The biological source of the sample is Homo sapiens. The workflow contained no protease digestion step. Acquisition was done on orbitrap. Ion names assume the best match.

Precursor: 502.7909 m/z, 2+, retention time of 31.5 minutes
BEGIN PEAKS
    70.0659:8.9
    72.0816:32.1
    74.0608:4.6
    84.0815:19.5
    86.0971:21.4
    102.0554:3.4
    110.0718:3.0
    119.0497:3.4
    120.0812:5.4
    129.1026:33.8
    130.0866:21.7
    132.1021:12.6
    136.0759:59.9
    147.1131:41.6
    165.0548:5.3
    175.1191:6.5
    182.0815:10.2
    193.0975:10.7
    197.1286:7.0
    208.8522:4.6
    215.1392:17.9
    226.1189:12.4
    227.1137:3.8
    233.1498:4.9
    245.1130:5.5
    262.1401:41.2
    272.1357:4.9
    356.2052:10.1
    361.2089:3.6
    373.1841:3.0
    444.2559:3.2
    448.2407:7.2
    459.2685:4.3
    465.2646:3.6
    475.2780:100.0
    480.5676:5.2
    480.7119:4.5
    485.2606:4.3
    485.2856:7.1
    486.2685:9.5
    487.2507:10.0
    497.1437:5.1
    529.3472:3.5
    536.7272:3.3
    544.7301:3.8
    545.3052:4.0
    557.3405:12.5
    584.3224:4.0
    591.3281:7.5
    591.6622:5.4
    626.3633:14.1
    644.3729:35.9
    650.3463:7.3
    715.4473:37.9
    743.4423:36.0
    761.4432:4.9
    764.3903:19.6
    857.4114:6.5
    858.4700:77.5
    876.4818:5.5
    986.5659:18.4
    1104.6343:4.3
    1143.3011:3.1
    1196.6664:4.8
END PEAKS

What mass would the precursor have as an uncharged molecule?
That works out to 1003.567 Da: (m/z − 1.00728) × 2.

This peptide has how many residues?
Length: 9 residues.

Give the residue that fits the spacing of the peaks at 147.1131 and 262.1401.
Observed difference: 115.0270. Matching residue: aspartate (D). Residue mass: 115.0269.

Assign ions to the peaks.
y1 +K: 147.1131
y2 +D: 262.1401
y3 +V: 361.2089
y4 +S: 448.2407
y7 +VTI: 761.4432
b4: 444.2559
b5 +I: 557.3405
b6 +S: 644.3729
b7 +V: 743.4423
b8 +D: 858.4700
y1-H2O: 129.1026
y1-NH3: 130.0866
y2-NH3: 245.1130
b2-NH3: 227.1137
b6-H2O: 626.3633
a5: 529.3472
a7: 715.4473
int(TI-H2O): 197.1286
int(TI): 215.1392
imm(V): 72.0816
imm(T): 74.0608
imm(K-NH3): 84.0815
imm(L/I): 86.0971

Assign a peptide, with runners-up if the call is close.
SRVTISVDK, probability 99%

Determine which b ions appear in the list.
b4, b5, b6, b7 and b8.